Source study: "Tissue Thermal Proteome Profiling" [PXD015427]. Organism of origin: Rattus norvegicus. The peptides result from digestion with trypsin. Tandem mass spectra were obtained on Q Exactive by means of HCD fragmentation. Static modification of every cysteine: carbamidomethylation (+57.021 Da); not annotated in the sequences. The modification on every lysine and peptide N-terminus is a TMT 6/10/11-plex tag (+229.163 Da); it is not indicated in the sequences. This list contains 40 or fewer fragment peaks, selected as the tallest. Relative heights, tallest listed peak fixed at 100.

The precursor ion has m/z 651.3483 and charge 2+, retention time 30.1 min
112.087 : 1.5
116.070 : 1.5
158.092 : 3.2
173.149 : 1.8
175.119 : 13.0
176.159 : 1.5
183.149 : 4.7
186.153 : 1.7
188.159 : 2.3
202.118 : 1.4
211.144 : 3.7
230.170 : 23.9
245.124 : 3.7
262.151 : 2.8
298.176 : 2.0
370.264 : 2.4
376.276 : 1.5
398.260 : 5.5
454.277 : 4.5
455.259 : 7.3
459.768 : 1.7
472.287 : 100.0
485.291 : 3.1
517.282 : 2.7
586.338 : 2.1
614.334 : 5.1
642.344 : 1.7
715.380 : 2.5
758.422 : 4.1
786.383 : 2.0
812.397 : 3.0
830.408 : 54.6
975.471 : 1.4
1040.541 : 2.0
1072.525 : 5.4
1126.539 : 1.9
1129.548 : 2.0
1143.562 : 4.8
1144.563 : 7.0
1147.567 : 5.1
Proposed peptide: PASETDPLSR (prob. 0.99)
Formula: C52[13C]4H93N14[15N]O20; Theoretical neutral mass: 1300.6826 Da; Intensity explained: 84%; Bond coverage: 8 of 9; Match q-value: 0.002; Source protein: E3 ubiquitin-protein ligase RNF114 (Rnf114, Q6J2U6); Observed mass: 1300.682 Da; Residues whose order the peaks leave open: P7-L8
Peak identities:
112.087 : 1.5 = imm. R-NH3
116.070 : 1.5 = ?
158.092 : 3.2 = y1-NH3
173.149 : 1.8 = ?
175.119 : 13.0 = y1
176.159 : 1.5 = ?
183.149 : 4.7 = internal PL-CO
186.153 : 1.7 = ?
188.159 : 2.3 = ?
202.118 : 1.4 = ?
211.144 : 3.7 = internal PL
230.170 : 23.9 = cleaved tag
245.124 : 3.7 = y2-NH3
262.151 : 2.8 = y2
298.176 : 2.0 = internal PLS
370.264 : 2.4 = a2
376.276 : 1.5 = ?
398.260 : 5.5 = b2
454.277 : 4.5 = y4-H2O
455.259 : 7.3 = y4-NH3
459.768 : 1.7 = ?
472.287 : 100.0 = y4
485.291 : 3.1 = b3
517.282 : 2.7 = ?
586.338 : 2.1 = a4
614.334 : 5.1 = b4
642.344 : 1.7 = parent-H2O++
715.380 : 2.5 = b5
758.422 : 4.1 = ?
786.383 : 2.0 = ?
812.397 : 3.0 = b6-H2O
830.408 : 54.6 = b6
975.471 : 1.4 = y9
1040.541 : 2.0 = b8
1072.525 : 5.4 = ?
1126.539 : 1.9 = ?
1129.548 : 2.0 = ?
1143.562 : 4.8 = ?
1144.563 : 7.0 = ?
1147.567 : 5.1 = ?